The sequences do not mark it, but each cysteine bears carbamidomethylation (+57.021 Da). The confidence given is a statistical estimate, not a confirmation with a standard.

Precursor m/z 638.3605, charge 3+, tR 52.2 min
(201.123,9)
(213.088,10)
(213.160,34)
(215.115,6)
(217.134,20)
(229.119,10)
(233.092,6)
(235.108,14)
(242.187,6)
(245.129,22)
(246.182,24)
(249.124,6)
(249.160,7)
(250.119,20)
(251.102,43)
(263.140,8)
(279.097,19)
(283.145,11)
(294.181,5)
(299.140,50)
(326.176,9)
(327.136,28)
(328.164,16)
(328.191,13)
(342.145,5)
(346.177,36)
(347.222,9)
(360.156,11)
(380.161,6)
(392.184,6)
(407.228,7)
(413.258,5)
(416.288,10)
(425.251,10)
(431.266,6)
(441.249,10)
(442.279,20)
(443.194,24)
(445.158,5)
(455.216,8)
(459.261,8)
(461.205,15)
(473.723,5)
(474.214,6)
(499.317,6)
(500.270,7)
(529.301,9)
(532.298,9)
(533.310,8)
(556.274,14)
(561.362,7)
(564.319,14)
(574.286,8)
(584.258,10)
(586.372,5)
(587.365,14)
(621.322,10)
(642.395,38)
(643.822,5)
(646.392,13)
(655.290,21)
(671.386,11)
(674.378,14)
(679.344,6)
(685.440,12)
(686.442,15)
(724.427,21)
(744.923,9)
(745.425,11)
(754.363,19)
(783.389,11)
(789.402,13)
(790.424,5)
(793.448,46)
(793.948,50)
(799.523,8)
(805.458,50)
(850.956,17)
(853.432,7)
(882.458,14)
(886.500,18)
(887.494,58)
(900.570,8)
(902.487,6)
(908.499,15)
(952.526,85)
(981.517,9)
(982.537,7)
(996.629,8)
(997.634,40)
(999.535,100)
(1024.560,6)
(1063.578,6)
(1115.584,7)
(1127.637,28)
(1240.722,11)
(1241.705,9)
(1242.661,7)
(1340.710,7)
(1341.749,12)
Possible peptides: {"VLDPFTIKPLDEEAVVK": "99%"}
Mods: none | Protein match: transketolase (LOC113520342, A0A6J1X5I7) | Protein positions: 531-547 | Taxon: Galleria mellonella | Neutral mass: 1912.060 Da | Residues whose order the peaks leave open: V1-L2, A14-V15, V16-K17
Peak annotations: 246.182 is y2 | 416.288 is y4 | 674.378 is y6 | 789.402 is y7 | 902.487 is y8 | 999.535 is y9 | 500.270 is y9++ | 1127.637 is y10 | 564.319 is y10++ | 1240.722 is y11 | 1341.749 is y12 | 671.386 is y12++ | 744.923 is y13++ | 793.448 is y14++ | 529.301 is y14+++ | 850.956 is y15++ | 213.160 is b2 | 328.191 is b3 | 981.517 is y9-H2O | 407.228 is b4-H2O | 328.164 is internal PFT-H2O | 346.177 is internal PFT | 360.156 is internal DPF | 445.158 is internal DEEA | 455.216 is internal PLDE | 459.261 is internal PFTI | 461.205 is internal DPFT | 584.258 is internal PLDEE | 745.425 is y13++ isotope | 793.948 is y14++ isotope

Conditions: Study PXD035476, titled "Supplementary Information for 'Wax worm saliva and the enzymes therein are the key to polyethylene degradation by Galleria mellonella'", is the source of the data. The analysed material came from Galleria mellonella. The sample: material: saliva; time: larva; medium: beeswax. Digestion protease: trypsin. Instrument = Q Exactive HF.